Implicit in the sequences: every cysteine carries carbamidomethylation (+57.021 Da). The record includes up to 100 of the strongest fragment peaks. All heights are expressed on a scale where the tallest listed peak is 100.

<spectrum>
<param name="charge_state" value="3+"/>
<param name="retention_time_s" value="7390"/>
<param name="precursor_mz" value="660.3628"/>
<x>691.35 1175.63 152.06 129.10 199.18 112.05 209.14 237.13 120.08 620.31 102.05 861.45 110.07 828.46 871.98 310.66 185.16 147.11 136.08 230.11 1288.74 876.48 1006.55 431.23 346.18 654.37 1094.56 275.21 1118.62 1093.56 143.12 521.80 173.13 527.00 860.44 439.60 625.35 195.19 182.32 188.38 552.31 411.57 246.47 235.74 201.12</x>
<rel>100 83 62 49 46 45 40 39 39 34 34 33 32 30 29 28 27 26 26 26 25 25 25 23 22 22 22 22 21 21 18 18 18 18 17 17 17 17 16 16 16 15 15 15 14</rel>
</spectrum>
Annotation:
* 147.11 = y1+
* 275.21 = y2+
* 876.48 = y7+
* 1118.62 = y9+
* 1175.63 = y10+
* 1288.74 = y11+
* 828.46 = y16++
* 871.98 = y17++
* 237.13 = b2+
* 620.31 = b7+
* 310.66 = b7++
* 691.35 = b8+
* 346.18 = b8++
* 861.45 = b10+
* 431.23 = b10++
* 129.10 = y1-H2O+
* 209.14 = a2+
* 654.37 = parent-H2O+++
* 102.05 = E immonium
* 110.07 = H immonium
Proposed sequence: HVSPAGAAIGLELDEIMKK
Confidence: 90%
Mods: none
Precursor error: +5.5 ppm
Share of listed intensity explained: 55%
Order not shown by the fragments: H1-V2, P4-A7, L11-E12, L13-M17

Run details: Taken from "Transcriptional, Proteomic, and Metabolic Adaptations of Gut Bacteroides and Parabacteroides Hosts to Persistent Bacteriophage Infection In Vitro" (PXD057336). Protease: trypsin. Recorded with HCD fragmentation (instrument: Orbitrap Exploris 480).